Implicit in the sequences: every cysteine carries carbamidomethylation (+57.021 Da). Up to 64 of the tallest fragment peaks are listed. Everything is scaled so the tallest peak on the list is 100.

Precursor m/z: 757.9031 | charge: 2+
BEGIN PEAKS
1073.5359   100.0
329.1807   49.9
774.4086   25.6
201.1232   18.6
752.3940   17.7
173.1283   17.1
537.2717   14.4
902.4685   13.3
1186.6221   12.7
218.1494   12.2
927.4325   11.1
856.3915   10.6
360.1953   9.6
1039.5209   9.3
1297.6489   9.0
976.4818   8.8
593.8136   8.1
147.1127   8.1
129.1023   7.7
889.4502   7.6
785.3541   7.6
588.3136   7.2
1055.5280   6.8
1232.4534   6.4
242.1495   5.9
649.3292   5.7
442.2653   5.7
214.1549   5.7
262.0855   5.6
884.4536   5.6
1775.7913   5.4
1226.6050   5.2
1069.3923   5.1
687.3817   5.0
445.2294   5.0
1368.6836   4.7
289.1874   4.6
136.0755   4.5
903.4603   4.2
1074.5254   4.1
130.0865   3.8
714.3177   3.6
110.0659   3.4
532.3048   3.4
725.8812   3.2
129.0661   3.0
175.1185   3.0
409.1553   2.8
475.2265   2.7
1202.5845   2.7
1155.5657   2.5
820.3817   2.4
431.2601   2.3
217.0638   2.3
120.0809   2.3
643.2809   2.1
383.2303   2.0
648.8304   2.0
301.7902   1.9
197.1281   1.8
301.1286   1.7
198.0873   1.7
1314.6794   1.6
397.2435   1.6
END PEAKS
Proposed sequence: SLQLPSHGYTAAAAK
Match probability: 99%
Not ruled out: none found
Mods: none | Elemental formula: C67H107N19O21 | Precursor error: +1.8 ppm | Cleavages seen: 11 of 14 | Cleavage: one end was not made by the enzyme
Fragment assignments: 129.1023 = y1-18, 130.0865 = y1-17, 136.0755 = imm Y, 147.1127 = y1, 173.1283 = a2, 201.1232 = b2, 214.1549 = LQ-28 internal, 218.1494 = y2, 242.1495 = LQ internal, 289.1874 = y3, 329.1807 = b3, 431.2601 = y5, 442.2653 = b4, 445.2294 = y9^2+, 532.3048 = y6, 537.2717 = y11^2+, 593.8136 = y12^2+, 643.2809 = PSHGYT internal, 649.3292 = b13^2+, 752.3940 = y8, 889.4502 = y9, 976.4818 = y10, 1055.5280 = y11-18, 1073.5359 = y11, 1186.6221 = y12, 1226.6050 = b12, 1297.6489 = b13, 1314.6794 = y13, 1368.6836 = b14

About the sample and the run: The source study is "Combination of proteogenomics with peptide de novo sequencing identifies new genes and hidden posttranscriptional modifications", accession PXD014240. Organism of origin: Sordaria macrospora. Recorded for this sample: strain: R19027 (wild type); genotype: wild type; genome: PRJNA391581; material: mycelium; time: 7 days; medium: BMM liquid medium; method: trypsin digestion, pH 8. Digestion: trypsin.